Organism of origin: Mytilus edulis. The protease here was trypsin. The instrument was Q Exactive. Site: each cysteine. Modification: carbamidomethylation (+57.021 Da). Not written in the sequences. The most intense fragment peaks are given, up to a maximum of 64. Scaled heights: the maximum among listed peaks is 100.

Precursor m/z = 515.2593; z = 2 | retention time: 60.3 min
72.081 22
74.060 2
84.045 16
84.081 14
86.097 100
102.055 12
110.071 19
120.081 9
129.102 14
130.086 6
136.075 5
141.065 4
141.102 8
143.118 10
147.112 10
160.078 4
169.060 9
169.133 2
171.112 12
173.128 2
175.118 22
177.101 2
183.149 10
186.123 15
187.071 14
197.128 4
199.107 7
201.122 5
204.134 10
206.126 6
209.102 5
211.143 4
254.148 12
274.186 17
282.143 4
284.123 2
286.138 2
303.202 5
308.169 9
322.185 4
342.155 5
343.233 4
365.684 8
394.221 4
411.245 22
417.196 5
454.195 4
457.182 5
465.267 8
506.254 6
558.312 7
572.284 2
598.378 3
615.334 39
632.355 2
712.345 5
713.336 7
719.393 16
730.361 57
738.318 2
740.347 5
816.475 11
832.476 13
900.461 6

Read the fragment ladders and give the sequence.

The precursor sits at m/z 515.2593 with charge 2+, so the neutral mass is 1028.504 Da.

From the C-terminus, the y series, with water plus one proton (19.018) as its origin:
y1 175.118: +156.100 = R
y2 274.186: +99.068 = V
y3 411.245: +137.059 = H
y4 558.312: +147.067 = F
y5 615.334: +57.022 = G
y6 730.361: +115.027 = D
y8 900.461: +170.100 = a gap consistent with A + V, or G + L/I
Delta mass, final y ion to intact peptide (MH+): 129.05 = E

Partial sequence: E[170.100 Da]DGFHVR.

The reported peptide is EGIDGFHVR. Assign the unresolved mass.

170.100 = GI (calculated 170.106)
Calculated mass 1028.504 Da; observed 1028.504 Da.

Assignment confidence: 99%
Ion assignments:
72.08,V immonium
84.05,E-H2O immonium
86.10,L/I immonium
102.06,a1
110.07,H immonium
120.08,F immonium
143.12,int(GI-CO)
169.06,b2-H2O
171.11,int(GI)
175.12,y1
187.07,b2
274.19,y2
282.14,b3-H2O
286.14,int(GID)
308.17,y5^2+
342.16,int(GFH)
365.68,y6^2+
394.22,y3-NH3
411.25,y3
454.20,b5-H2O
457.18,int(DGFH)
506.25,parent-H2O^2+
558.31,y4
615.33,y5
712.35,y6-H2O
713.34,y6-NH3
730.36,y6
738.32,b7-H2O
900.46,y8